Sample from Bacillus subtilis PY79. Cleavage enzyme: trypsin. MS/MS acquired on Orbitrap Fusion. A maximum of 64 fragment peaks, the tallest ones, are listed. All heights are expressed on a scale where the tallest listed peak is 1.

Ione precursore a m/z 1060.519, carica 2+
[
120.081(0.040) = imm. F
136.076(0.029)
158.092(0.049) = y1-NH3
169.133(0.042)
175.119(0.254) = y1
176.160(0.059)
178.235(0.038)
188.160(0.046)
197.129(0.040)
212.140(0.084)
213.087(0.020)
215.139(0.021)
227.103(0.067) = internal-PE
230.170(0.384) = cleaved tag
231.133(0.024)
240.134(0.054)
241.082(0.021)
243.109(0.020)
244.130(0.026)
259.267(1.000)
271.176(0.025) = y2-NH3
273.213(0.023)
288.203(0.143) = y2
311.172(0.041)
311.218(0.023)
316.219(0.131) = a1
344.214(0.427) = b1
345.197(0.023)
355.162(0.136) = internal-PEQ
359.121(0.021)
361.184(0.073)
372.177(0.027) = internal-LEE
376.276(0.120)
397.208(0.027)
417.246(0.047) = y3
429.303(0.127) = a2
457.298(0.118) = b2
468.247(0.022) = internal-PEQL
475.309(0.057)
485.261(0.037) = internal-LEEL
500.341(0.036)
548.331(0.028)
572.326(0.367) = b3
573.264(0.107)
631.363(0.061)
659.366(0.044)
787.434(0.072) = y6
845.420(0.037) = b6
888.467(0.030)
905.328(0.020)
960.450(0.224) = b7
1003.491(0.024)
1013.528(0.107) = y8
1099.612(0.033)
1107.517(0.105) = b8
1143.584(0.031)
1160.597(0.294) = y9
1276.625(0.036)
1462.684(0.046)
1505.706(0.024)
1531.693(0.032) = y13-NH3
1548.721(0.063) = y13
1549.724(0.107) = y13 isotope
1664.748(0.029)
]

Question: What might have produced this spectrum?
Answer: [TMT6plex]-NIN[Deamidated]SGEDFPEQLEELR [99%]

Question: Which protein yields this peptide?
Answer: Uncharacterized protein YvbT (yvbT, O32254), residues 130 to 145.

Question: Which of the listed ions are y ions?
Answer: y1, y2, y3, y6, y8, y9 and y13.